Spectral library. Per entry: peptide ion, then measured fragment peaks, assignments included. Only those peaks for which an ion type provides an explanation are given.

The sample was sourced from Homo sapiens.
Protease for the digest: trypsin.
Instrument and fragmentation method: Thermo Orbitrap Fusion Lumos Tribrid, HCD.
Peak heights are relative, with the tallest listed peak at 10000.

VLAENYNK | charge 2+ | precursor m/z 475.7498
185.164 / 10000 a2
86.096 / 9346 immonium L/I
261.155 / 3159 y2
315.130 / 2766 internal AEN
213.159 / 2362 b2
129.102 / 2262 y1-H2O
738.340 / 2260 y6
424.219 / 1671 y3
201.087 / 1621 internal AE
538.261 / 1410 y4
278.113 / 1343 internal NY
250.118 / 1312 internal NY-CO
136.076 / 1149 immonium Y
84.081 / 1005 immonium K-NH3
87.055 / 975 immonium N
147.113 / 876 y1
244.129 / 836 y2-NH3
173.092 / 761 internal AE-CO
667.303 / 729 y5
157.133 / 622 internal LA-CO
244.093 / 587 internal EN
851.424 / 560 y7
478.193 / 554 internal AENY
185.128 / 526 internal LA
521.235 / 481 y4-NH3
226.082 / 480 internal EN-H2O
130.086 / 397 y1-NH3
407.192 / 397 y3-NH3
392.156 / 338 internal NYN
Conf.: 0.99

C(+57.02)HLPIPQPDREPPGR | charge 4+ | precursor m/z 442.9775
462.239 / 10000 y8^2+
411.181 / 9503 b3
298.100 / 8114 b2
574.794 / 7109 y10^2+
426.246 / 5265 y4
110.071 / 3931 immonium H
356.199 / 3225 y6^2+
226.118 / 2944 internal PQ
621.319 / 1953 b5
517.757 / 1862 y9-NH3^2+
906.443 / 1729 y8-NH3
175.118 / 1713 y1
526.269 / 1463 y9^2+
198.124 / 1328 internal PQ-CO
508.236 / 1187 b4
555.291 / 1113 y5
409.222 / 871 y4-NH3
Conf.: 0.99

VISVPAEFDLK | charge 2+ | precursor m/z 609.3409
185.164 / 10000 a2
86.096 / 7913 immonium L/I
819.424 / 7049 y7
282.180 / 6950 b3-H2O
560.236 / 5169 internal PAEFD
120.080 / 3186 immonium F
213.159 / 2893 b2
298.140 / 2140 internal PAE
260.196 / 1908 y2
300.190 / 1599 b3
445.207 / 1583 internal PAEF
147.113 / 1509 y1
1005.522 / 1499 y9
522.289 / 1453 y4
201.123 / 1358 internal IS
651.334 / 1328 y5
183.113 / 1208 internal IS-H2O
410.214 / 966 y7^2+
129.102 / 876 y1-H2O
375.227 / 801 y3
169.097 / 792 internal PA
Conf.: 0.99

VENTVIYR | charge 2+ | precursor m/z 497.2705
201.123 / 10000 a2
765.427 / 5410 y6
175.118 / 4775 y1
451.267 / 4729 y3
229.118 / 4282 b2
86.096 / 3123 immonium L/I
338.182 / 2644 y2
550.336 / 2573 y4
651.384 / 2479 y5
102.055 / 2310 immonium E
321.156 / 1968 y2-NH3
84.044 / 1953 immonium E-H2O
216.097 / 1406 internal NT
894.464 / 1318 y7
748.406 / 1050 y6-NH3
315.167 / 834 a3
198.087 / 801 internal NT-H2O
158.092 / 790 y1-NH3
434.241 / 787 y3-NH3
426.199 / 767 b4-H2O
136.076 / 748 immonium Y
87.055 / 735 immonium N
343.163 / 691 b3
877.440 / 665 y7-NH3
Conf.: 0.99